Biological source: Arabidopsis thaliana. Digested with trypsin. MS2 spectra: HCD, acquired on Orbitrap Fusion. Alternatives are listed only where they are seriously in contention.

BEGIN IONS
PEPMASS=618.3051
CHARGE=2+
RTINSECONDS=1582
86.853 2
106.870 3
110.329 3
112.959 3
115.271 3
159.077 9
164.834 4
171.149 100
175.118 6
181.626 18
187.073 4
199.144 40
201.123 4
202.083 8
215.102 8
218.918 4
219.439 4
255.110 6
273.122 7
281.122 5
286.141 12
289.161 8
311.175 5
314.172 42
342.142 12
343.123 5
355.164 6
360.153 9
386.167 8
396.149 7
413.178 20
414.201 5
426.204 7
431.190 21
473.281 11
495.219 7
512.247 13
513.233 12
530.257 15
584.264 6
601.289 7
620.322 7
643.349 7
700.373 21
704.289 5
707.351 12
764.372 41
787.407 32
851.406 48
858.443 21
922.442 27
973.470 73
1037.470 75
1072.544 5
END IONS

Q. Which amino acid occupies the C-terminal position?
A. R (arginine).

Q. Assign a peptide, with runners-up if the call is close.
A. VVDASGSM(+15.99)ALNR - confident, 99%

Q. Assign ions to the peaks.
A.
| m/z | ion |
|---|---|
| 171.149 | a_2 |
| 1037.470 | y_10 |
| 973.470 | y_10-CH4SO |
| 851.406 | y_8 |
| 314.172 | b_3 |
| 764.372 | y_7 |
| 199.144 | b_2 |
| 787.407 | y_8-CH4SO |
| 922.442 | y_9 |
| 700.373 | y_7-CH4SO |
| 858.443 | y_9-CH4SO |
| 707.351 | y_6 |
| 286.141 | int. VDA |
| 473.281 | y_4 |
| 159.077 | int. AS |
| 215.102 | int. VD |
| 289.161 | y_2 |
| 643.349 | y_6-CH4SO |
| 426.204 | y_8++ |
| 620.322 | y_5 |
| 175.118 | y_1 |
| 1072.544 | y_11-CH4SO |
| 187.073 | int. DA |

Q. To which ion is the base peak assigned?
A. The peak at m/z 171.149 is a_2: the first 2 residues (VV), charge 1+, minus CO.